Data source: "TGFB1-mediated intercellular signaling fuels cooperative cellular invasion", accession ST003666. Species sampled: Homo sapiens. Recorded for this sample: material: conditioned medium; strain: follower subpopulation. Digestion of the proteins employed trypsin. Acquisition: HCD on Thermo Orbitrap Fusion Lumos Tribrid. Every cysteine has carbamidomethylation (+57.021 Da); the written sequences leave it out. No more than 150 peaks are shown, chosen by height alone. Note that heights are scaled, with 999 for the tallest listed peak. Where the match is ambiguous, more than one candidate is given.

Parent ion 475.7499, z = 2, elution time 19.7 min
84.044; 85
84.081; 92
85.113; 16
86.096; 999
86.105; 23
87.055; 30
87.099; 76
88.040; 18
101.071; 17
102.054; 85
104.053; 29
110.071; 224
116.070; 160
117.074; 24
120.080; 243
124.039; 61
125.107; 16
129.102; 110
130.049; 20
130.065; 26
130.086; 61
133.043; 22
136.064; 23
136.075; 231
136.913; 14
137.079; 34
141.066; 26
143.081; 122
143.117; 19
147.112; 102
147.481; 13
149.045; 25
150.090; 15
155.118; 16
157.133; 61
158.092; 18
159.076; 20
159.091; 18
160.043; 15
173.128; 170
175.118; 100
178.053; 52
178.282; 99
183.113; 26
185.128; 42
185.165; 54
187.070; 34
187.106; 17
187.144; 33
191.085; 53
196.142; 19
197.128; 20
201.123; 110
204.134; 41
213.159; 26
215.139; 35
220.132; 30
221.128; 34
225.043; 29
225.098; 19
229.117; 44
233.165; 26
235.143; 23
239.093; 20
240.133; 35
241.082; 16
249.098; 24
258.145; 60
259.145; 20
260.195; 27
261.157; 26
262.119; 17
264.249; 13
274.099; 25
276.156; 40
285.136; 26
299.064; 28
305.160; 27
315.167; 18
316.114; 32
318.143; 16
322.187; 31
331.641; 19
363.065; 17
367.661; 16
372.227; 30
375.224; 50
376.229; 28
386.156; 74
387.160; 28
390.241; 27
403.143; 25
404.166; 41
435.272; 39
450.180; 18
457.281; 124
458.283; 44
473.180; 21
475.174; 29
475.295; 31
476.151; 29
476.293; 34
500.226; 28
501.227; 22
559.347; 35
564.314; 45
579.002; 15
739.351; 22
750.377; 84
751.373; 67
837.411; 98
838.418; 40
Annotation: y1 (175.118); y2 (322.187); y3 (435.272); y4 (564.314); y6 (750.377); y7 (837.411); b2 (201.123); b3 (258.145); y1-NH3 (158.092); y2-NH3 (305.160); b2-H2O (183.113); b3-H2O (240.133); a2 (173.128); internal GEE (316.114); internal SGEE (403.143); imm E-H2O (84.044); imm L/I (86.096); imm E (102.054); imm F (120.080); imm L/I iso1 (87.099); b3 iso1 (259.145); y6 iso1 (751.373); y7 iso1 (838.418)
Putative IDs:
* LSGEEIFR	very high
Elemental formula: C42H67N11O14 | Monoisotopic mass: 949.4869 Da | Precursor mass error: -1.7 ppm | Cleavages seen: 7 of 7 | Protein match: Mannosyl-oligosaccharide 1,2-alpha-mannosidase IA (MAN1A1, P33908) | Species: Homo sapiens | Measured neutral mass: 949.485 Da | Peptide ends: one end was not made by the enzyme | Order taken from the database: none